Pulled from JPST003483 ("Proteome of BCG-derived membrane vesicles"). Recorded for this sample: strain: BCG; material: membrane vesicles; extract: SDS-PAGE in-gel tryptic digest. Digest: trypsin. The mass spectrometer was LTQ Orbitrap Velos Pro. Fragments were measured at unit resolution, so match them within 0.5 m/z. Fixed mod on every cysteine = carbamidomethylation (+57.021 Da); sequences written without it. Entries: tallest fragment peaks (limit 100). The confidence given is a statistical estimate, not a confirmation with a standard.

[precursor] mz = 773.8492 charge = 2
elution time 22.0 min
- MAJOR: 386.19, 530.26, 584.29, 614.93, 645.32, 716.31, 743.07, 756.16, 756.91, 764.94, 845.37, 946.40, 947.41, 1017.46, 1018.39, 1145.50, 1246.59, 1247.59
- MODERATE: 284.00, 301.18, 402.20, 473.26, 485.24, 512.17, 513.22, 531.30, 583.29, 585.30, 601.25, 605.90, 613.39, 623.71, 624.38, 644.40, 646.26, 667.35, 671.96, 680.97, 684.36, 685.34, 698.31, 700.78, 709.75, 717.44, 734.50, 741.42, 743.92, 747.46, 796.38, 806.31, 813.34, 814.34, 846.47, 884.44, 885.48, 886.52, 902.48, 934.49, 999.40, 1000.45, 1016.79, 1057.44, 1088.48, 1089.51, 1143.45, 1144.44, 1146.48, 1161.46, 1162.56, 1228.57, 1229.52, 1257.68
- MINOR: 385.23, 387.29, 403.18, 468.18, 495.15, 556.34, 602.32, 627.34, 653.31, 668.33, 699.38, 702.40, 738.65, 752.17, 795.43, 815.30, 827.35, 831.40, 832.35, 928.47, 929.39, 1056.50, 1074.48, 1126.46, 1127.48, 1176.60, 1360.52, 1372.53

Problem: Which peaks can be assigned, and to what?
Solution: y_3 +PNR (386.19); y_4 +S (473.26); y_6 +DG (645.32); y_7 +A (716.31); y_8 +E (845.37); y_9 +T (946.40); y_10 +A (1017.46); y_11 +A (1088.48); y_12 +G (1145.50); y_13 +T (1246.59); y_13²⁺ (623.71); y_14 +N (1360.52); y_14²⁺ (680.97); b_2 +WN (301.18); b_3 +T (402.20); b_6 +GAA (601.25); b_7 +T (702.40); b_8 +E (831.40); b_9 +A (902.48); b_11 +DG (1074.48); b_12 +S (1161.46); b_14 +PN (1372.53); y_6-H2O (627.34); y_7-H2O (698.31); y_8-H2O (827.35); y_9-H2O (928.47); y_12-H2O (1127.48); y_13-H2O (1228.57); y_13-H2O²⁺ (614.93); y_14-H2O²⁺ (671.96); b_2-NH3 (284.00); b_3-NH3 (385.23); b_6-H2O (583.29); b_6-NH3 (584.29); b_7-H2O (684.36); b_7-NH3 (685.34); b_8-H2O (813.34); b_8-NH3 (814.34); b_9-H2O (884.44); b_11-H2O (1056.50); b_11-NH3 (1057.44); b_12-H2O (1143.45); b_5-H2O or y_5-H2O (512.17); b_5-NH3 or y_5-NH3 (513.22); y_5 or b_5 (530.26); b_10-H2O or y_10-H2O (999.40); prec-H2O²⁺ (764.94); y_3+i (387.29); b_3+i (403.18); b_6-NH3+i (585.30); b_6+i (602.32); y_6+i (646.26); y_7+i (717.44); b_8-NH3+i (815.30); y_8+i (846.47); y_9+i (947.41); y_10+i (1018.39); y_11+i (1089.51); y_12+i (1146.48); b_12+i (1162.56); y_13+i (1247.59)

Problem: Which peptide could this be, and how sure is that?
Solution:
1. WNTGAATEADGSPNR (prob. 99%)

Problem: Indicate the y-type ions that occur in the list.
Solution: y3, y4, y6, y7, y8, y9, y10, y11, y12, y13 and y14.